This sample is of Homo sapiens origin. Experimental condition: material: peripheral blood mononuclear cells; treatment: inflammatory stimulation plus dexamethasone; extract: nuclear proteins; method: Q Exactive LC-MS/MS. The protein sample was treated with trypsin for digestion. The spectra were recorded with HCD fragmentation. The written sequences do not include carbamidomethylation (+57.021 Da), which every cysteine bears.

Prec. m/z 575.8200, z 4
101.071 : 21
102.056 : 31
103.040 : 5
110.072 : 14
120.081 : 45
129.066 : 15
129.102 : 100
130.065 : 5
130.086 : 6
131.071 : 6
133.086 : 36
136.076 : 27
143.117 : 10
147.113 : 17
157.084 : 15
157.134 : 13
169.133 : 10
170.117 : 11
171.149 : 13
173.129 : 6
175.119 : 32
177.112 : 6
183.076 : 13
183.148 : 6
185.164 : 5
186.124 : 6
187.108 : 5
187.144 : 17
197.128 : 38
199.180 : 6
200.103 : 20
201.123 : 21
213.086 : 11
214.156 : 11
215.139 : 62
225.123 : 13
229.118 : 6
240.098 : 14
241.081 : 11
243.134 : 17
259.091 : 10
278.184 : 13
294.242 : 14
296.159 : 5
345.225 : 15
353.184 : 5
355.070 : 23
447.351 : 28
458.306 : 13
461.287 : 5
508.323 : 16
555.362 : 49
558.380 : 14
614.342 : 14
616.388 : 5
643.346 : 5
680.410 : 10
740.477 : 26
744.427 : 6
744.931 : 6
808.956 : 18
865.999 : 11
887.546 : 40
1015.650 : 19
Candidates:
1. ELAQQIEEETIKFGKPLGIR at M+1: tentative
2. ELAQQ(+0.98)IEEETIKFGKPLGIR: speculative
3. ELAQ(+0.98)QIEEETIKFGKPLGIR: speculative
Protein match: Probable ATP-dependent RNA helicase DDX23 (DDX23, Q9BUQ8)
Measured neutral mass: 2299.251 Da (M+1 peak)
Ions assigned for the first candidate: 175.119: y1+, 345.225: y3+, 458.306: y4+, 555.362: y5+, 278.184: y5++, 740.477: y7+, 887.546: y8+, 1015.650: y9+, 508.323: y9++, 744.427: y13++, 808.956: y14++, 243.134: b2+, 225.123: b2-H2O+, 296.159: b3-H2O+, 102.056: a1+, 215.139: a2+, 461.287: internal-KFGK, 101.071: Imm-Q, 120.081: Imm-F, 744.931: y13++ 13C